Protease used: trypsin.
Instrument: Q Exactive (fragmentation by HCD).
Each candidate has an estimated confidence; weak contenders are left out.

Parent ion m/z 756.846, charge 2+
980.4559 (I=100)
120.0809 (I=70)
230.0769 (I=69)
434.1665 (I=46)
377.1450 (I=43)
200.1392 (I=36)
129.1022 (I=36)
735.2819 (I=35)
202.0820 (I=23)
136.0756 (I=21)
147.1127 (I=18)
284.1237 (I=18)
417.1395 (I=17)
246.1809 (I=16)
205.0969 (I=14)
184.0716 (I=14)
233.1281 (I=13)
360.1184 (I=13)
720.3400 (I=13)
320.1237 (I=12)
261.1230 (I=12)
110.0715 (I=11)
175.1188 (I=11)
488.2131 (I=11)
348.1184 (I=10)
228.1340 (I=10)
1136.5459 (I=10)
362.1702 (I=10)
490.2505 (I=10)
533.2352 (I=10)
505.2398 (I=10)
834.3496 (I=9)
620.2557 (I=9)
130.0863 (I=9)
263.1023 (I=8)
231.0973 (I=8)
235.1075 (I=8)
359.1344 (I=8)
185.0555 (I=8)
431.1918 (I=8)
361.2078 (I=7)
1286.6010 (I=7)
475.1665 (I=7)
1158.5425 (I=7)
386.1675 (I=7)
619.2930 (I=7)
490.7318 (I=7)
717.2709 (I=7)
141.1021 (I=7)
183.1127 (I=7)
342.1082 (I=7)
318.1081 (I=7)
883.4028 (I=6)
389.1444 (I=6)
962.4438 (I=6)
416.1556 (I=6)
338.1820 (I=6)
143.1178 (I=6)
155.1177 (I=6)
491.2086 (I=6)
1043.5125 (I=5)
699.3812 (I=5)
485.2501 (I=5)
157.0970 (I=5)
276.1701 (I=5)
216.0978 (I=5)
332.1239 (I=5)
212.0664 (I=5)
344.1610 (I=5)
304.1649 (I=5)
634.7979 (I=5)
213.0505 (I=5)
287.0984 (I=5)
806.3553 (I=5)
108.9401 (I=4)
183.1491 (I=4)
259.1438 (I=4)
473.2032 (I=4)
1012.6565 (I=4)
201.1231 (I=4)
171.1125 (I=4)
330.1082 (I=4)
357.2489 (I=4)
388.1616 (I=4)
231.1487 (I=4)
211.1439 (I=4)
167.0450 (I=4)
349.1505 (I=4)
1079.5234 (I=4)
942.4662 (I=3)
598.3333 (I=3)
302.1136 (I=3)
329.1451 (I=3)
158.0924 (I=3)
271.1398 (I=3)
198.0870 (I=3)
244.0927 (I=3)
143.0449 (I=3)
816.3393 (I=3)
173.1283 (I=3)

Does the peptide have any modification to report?
No modification to report.

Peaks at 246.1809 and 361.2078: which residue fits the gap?
The gap comes to 115.0269. The residue that fits is aspartate (D), residue mass 115.0269.

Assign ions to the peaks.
{"147.1127": "y1", "246.1809": "y2", "361.2078": "y3", "490.2505": "y4", "619.2930": "y5", "720.3400": "y6", "883.4028": "y7", "980.4559": "y8", "490.7318": "y8^2", "1079.5234": "y9", "1136.5459": "y10", "230.0769": "b2", "377.1450": "b3", "434.1665": "b4", "533.2352": "b5", "129.1022": "y1-H2O", "130.0863": "y1-NH3", "962.4438": "y8-H2O", "212.0664": "b2-H2O", "213.0505": "b2-NH3", "359.1344": "b3-H2O", "360.1184": "b3-NH3", "416.1556": "b4-H2O", "417.1395": "b4-NH3", "202.0820": "a2", "349.1505": "a3", "505.2398": "a5", "157.0970": "internal GV", "205.0969": "internal FG", "231.0973": "internal TE", "233.1281": "internal PY-CO", "235.1075": "internal DF-CO", "261.1230": "internal PY", "263.1023": "internal DF", "304.1649": "internal FGV", "320.1237": "internal DFG", "344.1610": "internal PYT-H2O", "362.1702": "internal PYT", "475.1665": "internal TEED", "620.2557": "internal PYTEE", "735.2819": "internal PYTEED", "120.0809": "Imm-F", "136.0756": "Imm-Y"}

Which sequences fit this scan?
  NDFGVPYTEEDVK, 0.99
Probable second peptide in the scan: NIQDTNETLFYR, 2+, precursor 757.37. Ions: y1 175.1188, b2 228.1340, y2 338.1820, y3 485.2501, y4 598.3333, y5 699.3812, y7 942.4662, y8 1043.5125, y9 1158.5425, y10 1286.6010